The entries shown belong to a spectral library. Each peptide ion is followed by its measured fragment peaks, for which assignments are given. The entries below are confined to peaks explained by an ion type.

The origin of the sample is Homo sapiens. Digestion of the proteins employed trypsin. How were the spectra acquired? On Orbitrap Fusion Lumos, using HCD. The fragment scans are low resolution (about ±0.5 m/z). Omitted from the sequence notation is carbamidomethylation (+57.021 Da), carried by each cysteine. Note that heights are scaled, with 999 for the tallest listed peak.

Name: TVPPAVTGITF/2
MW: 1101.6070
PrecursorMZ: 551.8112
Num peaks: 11
120.1 615 immonium F
166.1 655 y1
173.1 646 a2
201.1 267 b2
249.1 166 y2-H2O
267.1 999 y2
466.3 119 b5
637.4 189 y6
723.3 95 b8
902.5 255 y9
903.5 97 y9+i
Conf.: very strong, 99%